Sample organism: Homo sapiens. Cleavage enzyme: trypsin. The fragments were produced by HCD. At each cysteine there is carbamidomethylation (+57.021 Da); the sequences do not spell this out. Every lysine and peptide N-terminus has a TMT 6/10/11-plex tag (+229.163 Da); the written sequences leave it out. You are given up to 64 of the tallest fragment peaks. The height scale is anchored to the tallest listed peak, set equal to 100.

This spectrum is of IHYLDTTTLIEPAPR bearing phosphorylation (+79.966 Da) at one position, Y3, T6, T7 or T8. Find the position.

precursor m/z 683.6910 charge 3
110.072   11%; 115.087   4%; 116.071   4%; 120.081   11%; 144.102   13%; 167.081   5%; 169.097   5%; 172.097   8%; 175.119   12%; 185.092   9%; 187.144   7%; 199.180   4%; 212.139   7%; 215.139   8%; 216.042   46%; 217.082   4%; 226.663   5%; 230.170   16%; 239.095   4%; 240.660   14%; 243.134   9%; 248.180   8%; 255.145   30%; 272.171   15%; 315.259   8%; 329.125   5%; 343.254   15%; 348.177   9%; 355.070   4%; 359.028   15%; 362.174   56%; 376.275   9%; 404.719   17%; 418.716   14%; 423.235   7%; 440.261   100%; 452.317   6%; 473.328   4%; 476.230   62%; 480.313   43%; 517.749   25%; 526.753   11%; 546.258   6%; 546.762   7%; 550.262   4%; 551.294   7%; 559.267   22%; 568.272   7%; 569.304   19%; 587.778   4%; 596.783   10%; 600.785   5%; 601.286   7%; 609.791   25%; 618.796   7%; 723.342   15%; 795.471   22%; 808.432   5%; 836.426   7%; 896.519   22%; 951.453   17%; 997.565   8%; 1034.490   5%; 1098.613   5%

Localization to Y3 is in line with b3++ at 362.174, b5++ at 476.230 and b5 at 951.453; localization to T6 is not. The ions b3++ at 362.174, b5++ at 476.230 and b5 at 951.453 fit Y3 and not T7. On the basis of b3++ at 362.174, b5++ at 476.230 and y8 at 896.519, the site that fits is Y3, not T8. Y3 carries the modification: IHY[Phospho]LDTTTLIEPAPR.

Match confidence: almost certain
Assigned peaks: 440.261 y4, 476.230 b5++, 362.174 b3++, 216.042 immonium Y(ph), 480.313 b2, 255.145 y2-NH3, 517.749 b6-H2O++, 896.519 y8, 795.471 y7, 569.304 y5, 951.453 b5, 230.170 cleaved tag, 723.342 b3, 343.254 b1, 272.171 y2, 240.660 b2++, 418.716 b4++, 175.119 y1, 110.072 immonium H, 526.753 b6++, 243.134 int(IE), 997.565 y9, 315.259 a1, 215.139 int(TL), 187.144 int(TL-CO), 618.796 b8-H2O++, 423.235 y4-NH3, 568.272 b7-H2O++, 836.426 b4, 551.294 y5-H2O, 452.317 a2, 808.432 a4, 1034.490 b6-H2O, 169.097 int(PA), 1098.613 y10, 217.082 int(DT)